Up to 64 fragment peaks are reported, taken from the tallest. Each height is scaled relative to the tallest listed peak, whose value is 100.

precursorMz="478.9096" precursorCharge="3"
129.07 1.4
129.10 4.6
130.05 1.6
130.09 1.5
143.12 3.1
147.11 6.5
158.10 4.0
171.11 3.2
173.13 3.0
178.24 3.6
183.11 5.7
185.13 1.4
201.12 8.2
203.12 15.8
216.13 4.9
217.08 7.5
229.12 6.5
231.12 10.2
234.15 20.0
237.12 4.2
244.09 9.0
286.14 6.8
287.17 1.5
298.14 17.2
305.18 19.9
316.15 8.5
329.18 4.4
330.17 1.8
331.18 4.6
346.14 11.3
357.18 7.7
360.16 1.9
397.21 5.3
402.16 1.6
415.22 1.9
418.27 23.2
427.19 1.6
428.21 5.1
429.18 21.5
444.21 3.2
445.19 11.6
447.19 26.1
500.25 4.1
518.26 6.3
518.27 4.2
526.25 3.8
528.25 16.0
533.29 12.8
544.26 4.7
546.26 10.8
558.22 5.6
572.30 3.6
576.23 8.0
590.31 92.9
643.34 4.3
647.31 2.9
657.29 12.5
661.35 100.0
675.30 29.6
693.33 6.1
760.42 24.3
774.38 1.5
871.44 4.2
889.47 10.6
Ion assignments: [(147.11, "y1"), (234.15, "y2"), (305.18, "y3"), (418.27, "y4"), (533.29, "y5"), (590.31, "y6"), (661.35, "y7"), (331.18, "y7 2+"), (760.42, "y8"), (889.47, "y9"), (231.12, "b2"), (346.14, "b3"), (447.19, "b4"), (546.26, "b5"), (675.30, "b6"), (774.38, "b7"), (129.10, "y1-H2O"), (130.09, "y1-NH3"), (216.13, "y2-H2O"), (287.17, "y3-H2O"), (201.12, "y4-NH3 2+"), (572.30, "y6-H2O"), (643.34, "y7-H2O"), (429.18, "b4-H2O"), (528.25, "b5-H2O"), (657.29, "b6-H2O"), (203.12, "a2"), (518.26, "a5"), (129.07, "internal AG"), (143.12, "internal VA-CO"), (171.11, "internal VA"), (185.13, "internal LA"), (217.08, "internal DT"), (229.12, "internal VE"), (244.09, "internal AGD"), (286.14, "internal GDL"), (298.14, "internal VDT-H2O"), (316.15, "internal VDT"), (330.17, "internal TVE"), (357.18, "internal EVAG"), (415.22, "internal VDTV"), (445.19, "internal DTVE")]
Best match: MVDTVEVAGDLASK (firm, 99%)
Mods: none
Monoisotopic mass: 1433.7072 Da
Source protein: Succinate--CoA ligase [ADP-forming] subunit beta, mitochondrial (LOC113493526, A0A7E5VGA9)
Species: Trichoplusia ni
Precursor neutral mass: 1433.707 Da
Order not shown by the fragments: M1-V2

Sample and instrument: The study's record names Spodoptera frugiperda and Trichoplusia ni. Sample conditions: strain: High Five; material: cells; extract: tryptic peptides, high pH reversed-phase prefractionated; method: MaxQuant Andromeda peak list, HCD FTMS. Digestion of the proteins employed trypsin. Where isotope peaks gave a fragment's charge, it was converted to its singly charged m/z.